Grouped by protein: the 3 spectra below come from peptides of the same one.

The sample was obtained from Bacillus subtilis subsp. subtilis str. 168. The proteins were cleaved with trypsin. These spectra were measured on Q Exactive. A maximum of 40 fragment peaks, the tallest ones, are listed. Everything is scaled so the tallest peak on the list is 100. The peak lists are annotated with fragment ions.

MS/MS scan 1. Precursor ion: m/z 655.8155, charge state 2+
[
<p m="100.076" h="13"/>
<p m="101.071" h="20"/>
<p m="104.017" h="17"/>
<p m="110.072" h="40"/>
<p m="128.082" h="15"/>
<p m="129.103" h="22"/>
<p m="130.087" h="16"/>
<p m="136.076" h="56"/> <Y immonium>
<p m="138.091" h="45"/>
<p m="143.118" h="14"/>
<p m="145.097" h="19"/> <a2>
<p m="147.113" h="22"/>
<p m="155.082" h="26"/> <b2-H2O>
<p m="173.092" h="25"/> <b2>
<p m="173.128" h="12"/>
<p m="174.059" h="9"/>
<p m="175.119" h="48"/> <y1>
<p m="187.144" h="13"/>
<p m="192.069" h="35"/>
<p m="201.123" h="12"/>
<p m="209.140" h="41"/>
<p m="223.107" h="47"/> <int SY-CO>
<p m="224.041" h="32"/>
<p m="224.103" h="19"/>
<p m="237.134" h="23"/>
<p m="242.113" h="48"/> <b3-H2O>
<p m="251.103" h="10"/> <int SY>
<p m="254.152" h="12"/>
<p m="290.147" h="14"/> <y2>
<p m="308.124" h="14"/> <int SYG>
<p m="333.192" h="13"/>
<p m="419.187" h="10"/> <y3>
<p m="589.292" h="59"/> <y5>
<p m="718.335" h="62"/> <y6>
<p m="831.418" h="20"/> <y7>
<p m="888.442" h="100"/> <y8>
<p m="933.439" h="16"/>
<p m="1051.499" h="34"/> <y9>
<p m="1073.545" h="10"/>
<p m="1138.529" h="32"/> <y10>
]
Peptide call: ATSYGIQ(+0.98)GIEDR
Match probability: 99%

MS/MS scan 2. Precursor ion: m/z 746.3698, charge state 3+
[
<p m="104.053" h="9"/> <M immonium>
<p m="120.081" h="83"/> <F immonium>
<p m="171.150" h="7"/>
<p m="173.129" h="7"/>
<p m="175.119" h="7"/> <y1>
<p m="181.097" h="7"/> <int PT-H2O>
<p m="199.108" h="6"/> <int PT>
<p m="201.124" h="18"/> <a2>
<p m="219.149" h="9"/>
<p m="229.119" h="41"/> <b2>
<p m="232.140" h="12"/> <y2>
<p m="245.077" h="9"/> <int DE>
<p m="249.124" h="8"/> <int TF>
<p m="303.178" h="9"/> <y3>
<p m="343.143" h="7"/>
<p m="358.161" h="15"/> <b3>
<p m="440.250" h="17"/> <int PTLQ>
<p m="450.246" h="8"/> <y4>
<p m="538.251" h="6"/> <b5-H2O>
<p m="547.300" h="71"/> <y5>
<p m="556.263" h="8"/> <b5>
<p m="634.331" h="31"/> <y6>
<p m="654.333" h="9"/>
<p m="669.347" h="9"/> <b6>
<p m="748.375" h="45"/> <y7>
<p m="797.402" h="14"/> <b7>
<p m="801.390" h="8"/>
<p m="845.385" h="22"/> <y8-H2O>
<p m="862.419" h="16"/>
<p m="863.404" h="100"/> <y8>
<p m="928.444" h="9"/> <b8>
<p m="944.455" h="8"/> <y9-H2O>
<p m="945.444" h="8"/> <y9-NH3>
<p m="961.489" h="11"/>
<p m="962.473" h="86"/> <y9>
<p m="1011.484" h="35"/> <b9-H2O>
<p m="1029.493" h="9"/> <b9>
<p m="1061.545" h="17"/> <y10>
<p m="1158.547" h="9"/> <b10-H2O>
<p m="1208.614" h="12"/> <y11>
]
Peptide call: IDEPTLQMTFVVN(+0.98)NSPFAGR
Match probability: 95%

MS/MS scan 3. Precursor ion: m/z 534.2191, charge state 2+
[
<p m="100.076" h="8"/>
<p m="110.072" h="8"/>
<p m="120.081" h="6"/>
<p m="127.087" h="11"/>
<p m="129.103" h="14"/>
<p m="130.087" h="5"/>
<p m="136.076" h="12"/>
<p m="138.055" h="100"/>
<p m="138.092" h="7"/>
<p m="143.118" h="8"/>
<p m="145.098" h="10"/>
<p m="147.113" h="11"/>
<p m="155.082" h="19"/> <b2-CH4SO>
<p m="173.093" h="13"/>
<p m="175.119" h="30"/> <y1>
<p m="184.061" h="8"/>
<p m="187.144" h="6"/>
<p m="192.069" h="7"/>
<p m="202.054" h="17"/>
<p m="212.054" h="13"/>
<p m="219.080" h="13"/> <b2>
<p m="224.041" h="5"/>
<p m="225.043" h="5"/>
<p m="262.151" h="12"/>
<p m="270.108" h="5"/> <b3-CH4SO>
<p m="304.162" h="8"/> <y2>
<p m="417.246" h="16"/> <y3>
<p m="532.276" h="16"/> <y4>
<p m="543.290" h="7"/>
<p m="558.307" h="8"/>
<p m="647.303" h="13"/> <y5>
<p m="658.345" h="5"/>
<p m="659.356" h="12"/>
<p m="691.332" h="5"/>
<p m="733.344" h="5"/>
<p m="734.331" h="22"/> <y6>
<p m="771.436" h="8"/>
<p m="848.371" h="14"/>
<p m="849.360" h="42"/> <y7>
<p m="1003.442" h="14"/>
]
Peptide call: AM(+15.99)DSN(+0.98)DLER
Match probability: 99%

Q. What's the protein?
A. Large ribosomal subunit assembly factor BipA (bipA, O07631).

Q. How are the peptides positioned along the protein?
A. AMDSNDLER (44-52), IDEPTLQMTFVVNNSPFAGR (304-323), ATSYGIQGIEDR (498-509).

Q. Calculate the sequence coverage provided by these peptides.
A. Together they cover 41 out of 612 residues (7%).